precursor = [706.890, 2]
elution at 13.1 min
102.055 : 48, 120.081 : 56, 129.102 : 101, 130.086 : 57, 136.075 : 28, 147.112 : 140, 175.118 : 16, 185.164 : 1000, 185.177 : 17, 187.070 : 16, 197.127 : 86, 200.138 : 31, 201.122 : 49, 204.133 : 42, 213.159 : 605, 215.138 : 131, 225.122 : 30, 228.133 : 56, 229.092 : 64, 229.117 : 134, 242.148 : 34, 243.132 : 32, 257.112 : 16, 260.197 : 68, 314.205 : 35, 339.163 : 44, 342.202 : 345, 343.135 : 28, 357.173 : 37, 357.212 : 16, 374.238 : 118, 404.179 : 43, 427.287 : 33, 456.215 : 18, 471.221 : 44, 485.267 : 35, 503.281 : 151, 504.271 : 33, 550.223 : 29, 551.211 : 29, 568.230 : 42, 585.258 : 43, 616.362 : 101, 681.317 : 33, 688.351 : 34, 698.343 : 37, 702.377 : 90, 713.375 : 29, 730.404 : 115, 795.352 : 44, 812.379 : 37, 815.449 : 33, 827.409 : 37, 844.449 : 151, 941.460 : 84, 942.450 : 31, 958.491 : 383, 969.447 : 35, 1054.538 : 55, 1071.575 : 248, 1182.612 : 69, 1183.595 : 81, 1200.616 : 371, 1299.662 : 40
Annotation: imm. E (102.055); y1-H2O+ (129.102); y1-NH3+ (130.086); y1+ (147.112); a2+ (185.164); internal IN-CO (200.138); internal VE-CO (201.122); b2+ (213.159); internal EI-CO (215.138); internal EI-H2O (225.122); internal IN (228.133); internal NN (229.092); internal VE (229.117); internal EI (243.132); y2+ (260.197); a3+ (314.205); internal EIN-H2O (339.163); b3+ (342.202); internal NNN (343.135); internal EIN (357.173); y3-NH3+ (357.212); y3+ (374.238); internal INNN (456.215); internal EINN (471.221); y4-H2O+ (485.267); y4+ (503.281); y5+ (616.362); y6-NH3+ (713.375); y6+ (730.404); y7+ (844.449); y8-NH3+ (941.460); y8+ (958.491); y9-NH3+ (1054.538); y9+ (1071.575); y10-H2O+ (1182.612); y10-NH3+ (1183.595); y10+ (1200.616)
Putative peptide: IVEINNNLENLK (0.99)
Modifications: none; Calculated mass: 1411.7671 Da; Share of listed intensity explained: 83%; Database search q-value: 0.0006; Organism: Dictyostelium discoideum; Measured neutral mass: 1411.765 Da

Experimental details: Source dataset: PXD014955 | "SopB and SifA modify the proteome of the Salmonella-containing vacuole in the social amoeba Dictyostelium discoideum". The study covers Dictyostelium discoideum and Salmonella enterica subsp. enterica serovar Typhimurium str. 14028S. Recorded for this sample: fraction: gel slice 4. The sample was digested using trypsin. Acquired on Q Exactive with HCD.